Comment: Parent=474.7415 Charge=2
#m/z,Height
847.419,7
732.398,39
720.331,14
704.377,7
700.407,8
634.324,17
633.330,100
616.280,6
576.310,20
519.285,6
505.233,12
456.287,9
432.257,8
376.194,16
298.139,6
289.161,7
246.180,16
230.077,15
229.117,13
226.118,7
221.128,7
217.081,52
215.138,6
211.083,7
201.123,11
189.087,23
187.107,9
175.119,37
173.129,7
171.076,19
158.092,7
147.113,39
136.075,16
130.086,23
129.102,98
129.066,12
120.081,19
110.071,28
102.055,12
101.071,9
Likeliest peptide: TDVGGSGLSR, 0.99
Modified residues: none | Chemical formula: C37H65N13O16 | Calculated mass: 947.4672 Da | Precursor error: +1.3 ppm | Explained intensity: 39% | Source protein: Isobutyryl-CoA dehydrogenase, mitochondrial (Acad8, Q9D7B6) | Location: 91-100
Marked peaks: 633.330 [y7] | 217.081 [b2] | 732.398 [y8] | 175.119 [y1] | 189.087 [a2] | 576.310 [y6] | 432.257 [y4] | 158.092 [y1-NH3] | 847.419 [y9] | 519.285 [y5] | 298.139 [b3-H2O]

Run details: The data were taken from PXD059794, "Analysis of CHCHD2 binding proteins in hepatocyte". The sample analysed here came from Mus musculus. Recorded for this sample: material: primary hepatocytes; genotype: overexpression of human CHCHD2 (adenovirus); extract: co-immunoprecipitation eluate. Proteins were subjected to digestion with trypsin. The experiment used Q Exactive HF as its mass spectrometer.